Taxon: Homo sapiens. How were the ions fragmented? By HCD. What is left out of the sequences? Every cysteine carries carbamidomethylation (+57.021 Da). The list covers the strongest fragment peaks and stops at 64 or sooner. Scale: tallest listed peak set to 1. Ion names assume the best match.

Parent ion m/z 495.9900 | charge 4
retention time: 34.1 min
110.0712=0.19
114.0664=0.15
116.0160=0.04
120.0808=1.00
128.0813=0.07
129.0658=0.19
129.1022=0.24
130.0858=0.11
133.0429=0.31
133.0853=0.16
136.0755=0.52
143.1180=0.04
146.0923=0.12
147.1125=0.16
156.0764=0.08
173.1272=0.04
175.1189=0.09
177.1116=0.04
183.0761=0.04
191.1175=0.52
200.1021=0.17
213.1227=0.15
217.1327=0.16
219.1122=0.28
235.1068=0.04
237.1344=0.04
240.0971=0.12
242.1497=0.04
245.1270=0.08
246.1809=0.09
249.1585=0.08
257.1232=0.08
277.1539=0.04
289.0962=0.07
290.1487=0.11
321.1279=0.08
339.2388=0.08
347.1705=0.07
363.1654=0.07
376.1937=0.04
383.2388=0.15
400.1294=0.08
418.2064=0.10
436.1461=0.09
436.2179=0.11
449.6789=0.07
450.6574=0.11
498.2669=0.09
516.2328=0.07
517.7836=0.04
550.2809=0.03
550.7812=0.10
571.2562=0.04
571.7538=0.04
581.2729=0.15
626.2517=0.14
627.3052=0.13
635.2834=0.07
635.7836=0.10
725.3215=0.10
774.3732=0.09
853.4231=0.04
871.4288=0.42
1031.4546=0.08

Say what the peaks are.
147.11 y1 +K; 246.18 y2 +V; 383.24 y3 +H; 498.27 y4 +D; 627.31 y5 +E; 774.37 y6 +F; 871.43 y7 +P; 436.22 y7++; 1031.45 y8 +C; 516.23 y8++; 219.11 b2 +AF; 290.15 b3 +A; 418.21 b4 +Q; 581.27 b5 +Y; 129.10 y1-H2O; 130.09 y1-NH3; 853.42 y7-H2O; 571.26 y9-H2O++; 571.75 y9-NH3++; 635.28 y10-H2O++; 635.78 y10-NH3++; 191.12 a2; 200.10 AQ internal; 217.13 PF-CO internal; 237.13 HV internal; 242.15 LQ internal; 245.13 PF internal; 249.16 YL-CO internal; 257.12 QQ internal; 277.15 YL internal; 289.10 QC internal; 347.17 FAQ internal; 363.17 AQY internal; 626.25 PFEDH internal; 725.32 PFEDHV internal; 110.07 imm(H); 120.08 imm(F); 133.04 imm(C(cam)); 136.08 imm(Y)

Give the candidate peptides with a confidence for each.
AFAQYLQQCPFEDHVK (99%)

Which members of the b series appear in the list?
b2, b3, b4 and b5.